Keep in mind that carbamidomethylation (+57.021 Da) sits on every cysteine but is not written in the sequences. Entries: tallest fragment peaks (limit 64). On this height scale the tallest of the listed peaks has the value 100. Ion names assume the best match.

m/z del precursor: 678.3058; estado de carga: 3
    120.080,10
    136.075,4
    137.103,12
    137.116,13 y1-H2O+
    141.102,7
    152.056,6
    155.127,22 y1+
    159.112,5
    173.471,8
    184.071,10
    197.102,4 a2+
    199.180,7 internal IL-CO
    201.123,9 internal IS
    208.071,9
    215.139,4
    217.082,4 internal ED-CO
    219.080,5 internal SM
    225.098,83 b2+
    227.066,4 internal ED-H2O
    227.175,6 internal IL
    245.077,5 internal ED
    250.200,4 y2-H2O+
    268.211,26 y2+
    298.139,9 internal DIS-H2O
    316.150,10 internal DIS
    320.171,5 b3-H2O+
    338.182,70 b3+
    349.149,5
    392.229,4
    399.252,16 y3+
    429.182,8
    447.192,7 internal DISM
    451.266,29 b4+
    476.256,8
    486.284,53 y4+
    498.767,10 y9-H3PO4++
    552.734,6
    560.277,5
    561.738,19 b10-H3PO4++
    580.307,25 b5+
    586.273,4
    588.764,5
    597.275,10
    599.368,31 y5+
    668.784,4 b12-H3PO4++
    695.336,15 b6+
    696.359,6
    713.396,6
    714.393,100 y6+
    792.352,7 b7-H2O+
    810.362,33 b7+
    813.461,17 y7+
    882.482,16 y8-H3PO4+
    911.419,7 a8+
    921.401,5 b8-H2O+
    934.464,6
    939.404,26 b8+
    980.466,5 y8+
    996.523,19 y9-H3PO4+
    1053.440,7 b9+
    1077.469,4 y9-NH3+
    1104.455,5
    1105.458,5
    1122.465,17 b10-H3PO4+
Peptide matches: {"SHILEDDENS[+79.9663]VDISMLK[+8.0142]": "99%"}
Elemental formula: C75[13C]6H134N19[15N]2O35PS | Error: +0.2 ppm

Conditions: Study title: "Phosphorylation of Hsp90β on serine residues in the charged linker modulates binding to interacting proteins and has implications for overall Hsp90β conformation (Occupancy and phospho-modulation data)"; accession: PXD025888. The origin of the sample is Homo sapiens. Mass spectrometer: Orbitrap Fusion.